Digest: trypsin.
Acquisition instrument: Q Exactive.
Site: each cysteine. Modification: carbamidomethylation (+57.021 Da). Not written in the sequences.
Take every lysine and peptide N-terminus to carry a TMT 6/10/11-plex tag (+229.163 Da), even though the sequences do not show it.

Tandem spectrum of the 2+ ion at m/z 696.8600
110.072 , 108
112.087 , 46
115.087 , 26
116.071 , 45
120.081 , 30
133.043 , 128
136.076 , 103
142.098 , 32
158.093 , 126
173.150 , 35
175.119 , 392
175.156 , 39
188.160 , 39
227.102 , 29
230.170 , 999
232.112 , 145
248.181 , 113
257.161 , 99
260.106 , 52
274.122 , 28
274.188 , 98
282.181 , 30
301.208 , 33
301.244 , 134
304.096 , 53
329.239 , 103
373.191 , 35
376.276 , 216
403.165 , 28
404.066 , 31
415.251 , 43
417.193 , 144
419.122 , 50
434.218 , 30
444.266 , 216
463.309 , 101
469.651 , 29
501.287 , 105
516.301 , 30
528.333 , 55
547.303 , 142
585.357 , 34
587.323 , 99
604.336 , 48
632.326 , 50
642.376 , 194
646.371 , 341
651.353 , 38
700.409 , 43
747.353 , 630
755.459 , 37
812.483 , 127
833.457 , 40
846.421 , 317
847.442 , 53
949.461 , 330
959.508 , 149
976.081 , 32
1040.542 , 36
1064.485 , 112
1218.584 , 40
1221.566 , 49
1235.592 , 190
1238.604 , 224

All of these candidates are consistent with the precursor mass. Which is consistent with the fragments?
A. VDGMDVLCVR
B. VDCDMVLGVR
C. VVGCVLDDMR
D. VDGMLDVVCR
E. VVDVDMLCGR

Answer: A, VDGMDVLCVR. Matched b and y fragment ions: 14 for A, 7 for B, 4 for C, 10 for D and 4 for E.

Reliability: 0.99
Peak annotations: 112.087 (immonium R-NH3) | 133.043 (immonium C(cam)) | 158.093 (y1-NH3) | 175.119 (y1) | 230.170 (cleaved tag) | 232.112 (CV-CO internal) | 257.161 (y2-NH3) | 260.106 (CV internal) | 274.122 (LC internal) | 274.188 (y2) | 301.244 (a1) | 304.096 (DGM internal) | 329.239 (b1) | 373.191 (VLC internal) | 403.165 (GMDV internal) | 417.193 (y3-NH3) | 419.122 (DGMD internal) | 434.218 (y3) | 444.266 (b2) | 501.287 (b3) | 547.303 (y4) | 604.336 (a4) | 632.326 (b4) | 646.371 (y5) | 747.353 (b5) | 846.421 (b6) | 949.461 (y8) | 959.508 (b7) | 1064.485 (y9)